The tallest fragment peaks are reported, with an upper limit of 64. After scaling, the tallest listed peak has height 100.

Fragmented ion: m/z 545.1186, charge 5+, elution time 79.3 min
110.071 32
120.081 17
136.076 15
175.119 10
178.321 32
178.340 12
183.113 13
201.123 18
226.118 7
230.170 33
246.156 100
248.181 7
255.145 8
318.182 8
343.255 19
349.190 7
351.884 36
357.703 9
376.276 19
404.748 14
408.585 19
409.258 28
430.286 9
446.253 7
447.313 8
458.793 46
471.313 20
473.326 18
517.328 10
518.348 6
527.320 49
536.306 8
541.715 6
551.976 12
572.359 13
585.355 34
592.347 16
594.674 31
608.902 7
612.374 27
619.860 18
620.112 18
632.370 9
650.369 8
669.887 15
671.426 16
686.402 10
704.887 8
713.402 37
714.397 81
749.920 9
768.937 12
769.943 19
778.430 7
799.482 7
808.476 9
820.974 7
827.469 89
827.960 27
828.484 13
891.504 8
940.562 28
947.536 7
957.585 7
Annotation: {"y1+ +R": 175.119, "y2+ +A": 246.156, "y5++ +VK(tmt)D": 409.258, "y6++ +V": 458.793, "y7++ +H": 527.320, "y7+++": 351.884, "y9++ +GI": 612.374, "y9+++": 408.585, "y10++ +D": 669.887, "y11++ +S": 713.402, "y12++ +L": 769.943, "y13+++ +D": 551.976, "b8++": 592.347, "b11++ +LSD": 749.920, "b12++ +G": 778.430, "y11-NH3++": 704.887, "prec-NH3^5": 541.715, "int(LS-H2O)": 183.113, "int(LS)": 201.123, "int(VK(tmt)D)": 572.359, "int(VVK(tmt)D)": 671.426, "immonium H": 110.071, "whole tag": 230.170}
Shortlist:
1. LQNEILK(tmt)DLSDGIHVVK(tmt)DAR, probability 99%
Chemical formula: C114[13C]8H207N31[15N]2O36 | Mass error: -0.9 ppm | Bond coverage: 11 of 19 | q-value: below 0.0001 | Protein: Cytoskeleton-associated protein 4 (CKAP4, Q07065) | Taxon: Homo sapiens | Order not shown by the fragments: L1-K7, V16-D18

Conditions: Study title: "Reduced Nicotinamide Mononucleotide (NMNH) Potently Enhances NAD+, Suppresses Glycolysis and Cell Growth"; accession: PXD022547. Species of origin: Homo sapiens. The sample: material: cultured cells. Enzyme used for proteolysis: trypsin. The fragmentation method was HCD, and the measurements were made on Orbitrap Fusion Lumos.